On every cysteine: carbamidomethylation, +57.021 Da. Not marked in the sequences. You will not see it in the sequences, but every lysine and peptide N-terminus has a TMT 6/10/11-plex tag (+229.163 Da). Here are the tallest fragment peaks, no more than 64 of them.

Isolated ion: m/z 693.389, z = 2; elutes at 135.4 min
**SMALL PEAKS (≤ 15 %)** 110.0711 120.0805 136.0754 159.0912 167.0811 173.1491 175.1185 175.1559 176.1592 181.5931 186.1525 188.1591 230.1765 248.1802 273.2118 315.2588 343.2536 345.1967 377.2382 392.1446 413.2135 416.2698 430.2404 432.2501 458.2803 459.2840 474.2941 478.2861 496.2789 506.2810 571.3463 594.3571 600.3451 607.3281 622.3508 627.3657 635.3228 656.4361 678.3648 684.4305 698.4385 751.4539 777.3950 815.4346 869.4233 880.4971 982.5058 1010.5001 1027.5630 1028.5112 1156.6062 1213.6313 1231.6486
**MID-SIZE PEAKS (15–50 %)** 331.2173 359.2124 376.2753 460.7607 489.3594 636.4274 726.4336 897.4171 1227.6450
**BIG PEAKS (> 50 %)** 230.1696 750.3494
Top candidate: EFEDFLK
Chance of being right: 99%
Calculated mass: 1384.7644 Da
Bonds covered: 6 of 6
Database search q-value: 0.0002
Precursor neutral mass: 1384.763 Da
Fragment assignments: F immonium (120.0805), intact tag (230.1696), a1+ (331.2173), b1+ (359.2124), y1+ (376.2753), int. FED (392.1446), a2+ (478.2861), y2+ (489.3594), b2+ (506.2810), a3+ (607.3281), b3+ (635.3228), y3+ (636.4274), b4+ (750.3494), y4+ (751.4539), a5+ (869.4233), y5+ (880.4971), b5+ (897.4171), a6+ (982.5058), b6+ (1010.5001), y6+ (1027.5630)

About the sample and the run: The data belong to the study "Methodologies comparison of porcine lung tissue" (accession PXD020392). Species: Sus scrofa domesticus. Recorded for this sample: material: lung tissue; tmt mix: control and hydrogen sulfide inhalation lung samples; fraction: fraction 4. The proteins underwent trypsin digestion. The measurements used Orbitrap Fusion Lumos as the mass spectrometer and HCD for fragmentation.